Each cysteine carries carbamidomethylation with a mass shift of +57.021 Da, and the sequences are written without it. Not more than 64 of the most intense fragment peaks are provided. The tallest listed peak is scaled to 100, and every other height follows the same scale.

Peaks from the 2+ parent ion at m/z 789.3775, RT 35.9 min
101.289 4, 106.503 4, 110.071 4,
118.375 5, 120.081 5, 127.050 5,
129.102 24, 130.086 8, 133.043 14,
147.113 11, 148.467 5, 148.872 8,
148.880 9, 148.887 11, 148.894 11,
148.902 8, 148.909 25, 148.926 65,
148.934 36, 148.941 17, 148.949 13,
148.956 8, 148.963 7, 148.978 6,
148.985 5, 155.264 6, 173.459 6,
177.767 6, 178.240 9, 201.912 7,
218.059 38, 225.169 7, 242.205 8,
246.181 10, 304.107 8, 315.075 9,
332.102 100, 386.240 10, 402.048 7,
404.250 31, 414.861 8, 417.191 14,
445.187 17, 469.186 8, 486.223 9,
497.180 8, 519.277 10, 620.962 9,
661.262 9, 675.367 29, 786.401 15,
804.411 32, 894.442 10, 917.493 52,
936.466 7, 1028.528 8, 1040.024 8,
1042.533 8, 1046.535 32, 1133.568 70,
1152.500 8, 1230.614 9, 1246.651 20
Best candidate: CGNLSEIEGVDGTVK (99%)
Modifications: only the fixed ones | Molecular formula: C64H108N18O26S | Calculated mass: 1576.7403 Da | Precursor mass error: +0.1 ppm | Intensity explained: 58% | Peptide ends: one end was not made by the enzyme | Stretches of unproven order: C1-G2, G9-V10, G12-T13
Fragment assignments: {"129.102": "y1-H2O", "130.086": "y1-NH3", "133.043": "a1", "147.113": "y1", "218.059": "b2", "246.181": "y2", "304.107": "a3", "315.075": "b3-NH3", "332.102": "b3", "386.240": "y4-H2O", "404.250": "y4", "417.191": "a4", "445.187": "b4", "519.277": "y5", "661.262": "b6", "675.367": "y7", "786.401": "y8-H2O", "804.411": "y8", "917.493": "y9", "1028.528": "y10-H2O", "1046.535": "y10", "1133.568": "y11", "1246.651": "y12"}

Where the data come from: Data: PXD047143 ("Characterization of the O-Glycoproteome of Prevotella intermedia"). The sample was prepared from Prevotella intermedia ATCC 25611 = DSM 20706. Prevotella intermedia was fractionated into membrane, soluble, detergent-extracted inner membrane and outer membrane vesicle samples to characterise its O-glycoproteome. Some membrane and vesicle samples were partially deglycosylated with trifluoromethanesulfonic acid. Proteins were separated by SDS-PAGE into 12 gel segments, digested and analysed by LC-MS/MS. Sample details: strain: ATCC 25611. Digestion of the proteins employed trypsin. Analysis was carried out on Orbitrap Fusion Lumos.